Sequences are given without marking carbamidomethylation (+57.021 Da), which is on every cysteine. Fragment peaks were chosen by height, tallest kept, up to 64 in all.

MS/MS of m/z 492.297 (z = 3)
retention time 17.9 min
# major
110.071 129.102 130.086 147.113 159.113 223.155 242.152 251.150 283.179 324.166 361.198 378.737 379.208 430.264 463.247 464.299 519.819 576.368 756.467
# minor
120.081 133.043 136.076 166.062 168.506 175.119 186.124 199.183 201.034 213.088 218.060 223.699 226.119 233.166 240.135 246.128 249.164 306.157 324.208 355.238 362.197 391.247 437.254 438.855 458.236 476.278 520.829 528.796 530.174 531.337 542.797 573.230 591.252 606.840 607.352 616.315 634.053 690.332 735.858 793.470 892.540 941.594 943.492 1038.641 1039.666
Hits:
* SVHLPGKPQTLAVK 85%
Mods: none; Monoisotopic mass: 1473.8667 Da; From protein: Polyhomeotic-like protein 1 (PHC1, P78364); Neutral mass: 1473.869 Da; Peptide ends: one end was not made by the enzyme; Residues the ladder does not order: S1-V2, G6-K7, P8-L11, A12-V13
What each peak is:
ion	m/z
imm. H	110.071
y1-H2O+	129.102
y1-NH3+	130.086
y1+	147.113
y3++	159.113
int(PGK)	283.179
b3-H2O+	306.157
b3+	324.166
y7++	378.737
y12+++	430.264
b4+	437.254
y10++	519.819
y11++	576.368
b12-NH3++	606.840
y7+	756.467
y9+	941.594
y10+	1038.641

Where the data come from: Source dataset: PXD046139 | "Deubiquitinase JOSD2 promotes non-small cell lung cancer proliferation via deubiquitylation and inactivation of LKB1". The sample was sourced from Homo sapiens. Sample conditions: material: cell lysate affinity pull-down. Cleaved with trypsin. Tandem mass spectra were obtained on Q Exactive Plus by means of HCD fragmentation.